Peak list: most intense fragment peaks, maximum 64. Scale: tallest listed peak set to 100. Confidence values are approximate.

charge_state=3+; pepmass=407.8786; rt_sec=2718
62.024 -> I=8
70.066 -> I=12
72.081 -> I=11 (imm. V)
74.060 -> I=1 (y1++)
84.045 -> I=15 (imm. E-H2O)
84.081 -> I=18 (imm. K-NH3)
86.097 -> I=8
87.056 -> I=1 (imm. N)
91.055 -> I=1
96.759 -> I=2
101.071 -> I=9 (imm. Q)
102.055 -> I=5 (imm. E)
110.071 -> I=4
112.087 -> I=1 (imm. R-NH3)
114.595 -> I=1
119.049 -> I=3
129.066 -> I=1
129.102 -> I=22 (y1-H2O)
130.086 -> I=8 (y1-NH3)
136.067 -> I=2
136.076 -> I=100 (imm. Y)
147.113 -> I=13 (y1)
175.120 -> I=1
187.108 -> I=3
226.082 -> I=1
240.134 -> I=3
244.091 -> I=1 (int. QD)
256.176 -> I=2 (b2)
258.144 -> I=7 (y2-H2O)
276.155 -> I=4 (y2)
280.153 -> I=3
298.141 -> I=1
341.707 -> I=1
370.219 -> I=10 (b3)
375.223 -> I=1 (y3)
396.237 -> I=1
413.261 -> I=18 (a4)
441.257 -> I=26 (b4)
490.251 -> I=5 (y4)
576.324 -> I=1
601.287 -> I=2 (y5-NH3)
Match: RVNAYQDVEK
Confidence: 0.99
Molecular formula: C52H84N16O18 | Monoisotopic mass: 1220.6149 Da | Intensity explained: 82% | Bonds covered: 7 of 9 | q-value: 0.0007 | Protein match: Large ribosomal subunit protein uL4 C-terminal domain-containing protein (TRIADDRAFT_63312, B3RZ62)

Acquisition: The sample was taken from Trichoplax sp. H2. Conditions of this sample: material: whole animals. Digestion enzyme: trypsin. Data were collected with HCD fragmentation on Q Exactive.